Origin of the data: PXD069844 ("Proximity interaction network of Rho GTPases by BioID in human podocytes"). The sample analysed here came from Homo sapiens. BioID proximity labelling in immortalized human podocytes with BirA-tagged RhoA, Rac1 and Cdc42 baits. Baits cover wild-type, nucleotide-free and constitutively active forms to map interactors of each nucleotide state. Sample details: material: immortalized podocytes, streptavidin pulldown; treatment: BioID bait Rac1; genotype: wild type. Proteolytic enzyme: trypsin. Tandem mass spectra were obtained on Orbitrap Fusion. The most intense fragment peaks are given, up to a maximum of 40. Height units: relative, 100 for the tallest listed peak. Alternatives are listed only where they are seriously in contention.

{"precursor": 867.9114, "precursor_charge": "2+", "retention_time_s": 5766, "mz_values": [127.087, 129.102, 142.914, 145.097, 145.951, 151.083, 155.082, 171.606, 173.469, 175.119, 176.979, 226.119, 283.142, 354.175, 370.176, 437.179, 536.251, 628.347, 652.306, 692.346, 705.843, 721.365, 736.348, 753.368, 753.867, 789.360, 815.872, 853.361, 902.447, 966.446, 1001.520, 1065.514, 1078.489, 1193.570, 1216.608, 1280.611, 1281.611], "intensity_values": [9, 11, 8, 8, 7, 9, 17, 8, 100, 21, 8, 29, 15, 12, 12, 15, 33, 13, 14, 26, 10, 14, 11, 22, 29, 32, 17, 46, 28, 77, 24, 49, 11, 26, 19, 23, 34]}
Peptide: TAGPQSQVLC[+58.0055]GVVM[+15.9949]DR (firm, 99%)
Molecular formula: C70H119N21O26S2
Theoretical neutral mass: 1733.8077 Da
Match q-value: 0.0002
Protein: Alpha-adducin (ADD1, P35611)
Species: Homo sapiens
Order not shown by the fragments: T1-G3, P4-Q5, G11-V12, M14-D15
Ions assigned: a2 = 145.097; b2-H2O = 155.082; y1 = 175.119; int. PQ = 226.119; int. GPQ = 283.142; int. GPQS = 370.176; y3 = 437.179; y4 = 536.251; y6-CH4SO = 628.347; b7-H2O = 652.306; y6 = 692.346; y13-CH4SO^2+ = 721.365; y13^2+ = 753.368; y13^2+ M+1 = 753.867; y7-CH4SO = 789.360; y7 = 853.361; y8-CH4SO = 902.447; y8 = 966.446; y9-CH4SO = 1001.520; y9 = 1065.514; y10 = 1193.570; y11-CH4SO = 1216.608; y11 = 1280.611; b13-NH3 = 1281.611